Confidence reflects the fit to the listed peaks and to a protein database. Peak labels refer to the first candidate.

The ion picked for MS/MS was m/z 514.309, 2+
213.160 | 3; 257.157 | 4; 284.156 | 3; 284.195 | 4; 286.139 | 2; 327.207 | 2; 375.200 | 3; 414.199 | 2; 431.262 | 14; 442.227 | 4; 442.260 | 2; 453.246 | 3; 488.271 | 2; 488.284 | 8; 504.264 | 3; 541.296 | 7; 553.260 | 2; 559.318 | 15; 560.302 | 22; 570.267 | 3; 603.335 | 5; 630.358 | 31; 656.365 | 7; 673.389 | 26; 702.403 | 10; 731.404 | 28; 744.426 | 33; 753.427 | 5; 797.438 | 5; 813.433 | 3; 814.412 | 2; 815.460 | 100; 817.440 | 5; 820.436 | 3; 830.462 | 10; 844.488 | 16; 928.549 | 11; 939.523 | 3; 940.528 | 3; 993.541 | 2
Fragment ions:
431.262: y4
560.302: y5 +E
673.389: y6 +L
744.426: y7 +A
815.460: y8 +A
928.549: y9 +L
213.160: b2 +VL
284.195: b3 +A
656.365: y6-NH3
286.139: internal EGV
414.199: internal EGVQ
Suggested sequence: VLAALEGVQK (confidence 0.99)
Monoisotopic mass: 1026.6073 Da
Share of listed intensity explained: 54%
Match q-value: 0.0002
Protein's organism: Caulobacter vibrioides
Measured neutral mass: 1026.603 Da

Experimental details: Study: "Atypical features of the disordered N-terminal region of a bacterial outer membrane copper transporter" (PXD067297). Sample origin: Caulobacter vibrioides NA1000. The sample: strain: NA1000; medium: PYE. Proteolytic enzyme: trypsin. What were the spectra measured on? timsTOF Pro.